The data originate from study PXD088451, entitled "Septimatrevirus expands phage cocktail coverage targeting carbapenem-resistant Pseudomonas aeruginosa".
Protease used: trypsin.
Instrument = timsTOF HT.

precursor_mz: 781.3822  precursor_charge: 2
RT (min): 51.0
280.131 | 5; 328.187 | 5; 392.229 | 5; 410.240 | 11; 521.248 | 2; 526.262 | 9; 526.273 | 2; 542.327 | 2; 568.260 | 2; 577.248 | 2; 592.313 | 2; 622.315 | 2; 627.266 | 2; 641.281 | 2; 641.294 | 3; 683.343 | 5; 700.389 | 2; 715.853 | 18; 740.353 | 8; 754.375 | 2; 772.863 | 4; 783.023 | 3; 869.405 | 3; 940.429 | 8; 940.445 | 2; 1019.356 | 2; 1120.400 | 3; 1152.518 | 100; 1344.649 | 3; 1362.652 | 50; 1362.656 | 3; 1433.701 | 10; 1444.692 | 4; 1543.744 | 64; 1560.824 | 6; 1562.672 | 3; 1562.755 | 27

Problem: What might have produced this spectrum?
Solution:
* QAPLPDAEVDSTYR, probability 99%

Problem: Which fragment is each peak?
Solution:
280.131: b3-NH3+
392.229: b4-H2O+
410.240: b4+
526.262: y4+
568.260: y10-NH3++
622.315: b6+
627.266: internal PDAEVD
641.294: y5+
740.353: y6+
772.863: p-NH3++
869.405: y7+
940.445: y8+
1152.518: y10+
1344.649: y12-H2O+
1362.652: y12+
1433.701: y13+

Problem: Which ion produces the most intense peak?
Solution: You are looking at y10+ at m/z 1152.518, which corresponds to the last 10 residues (PDAEVDSTYR), charge 1+.

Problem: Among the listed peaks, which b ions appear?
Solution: b4 and b6.

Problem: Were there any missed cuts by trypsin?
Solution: No, none.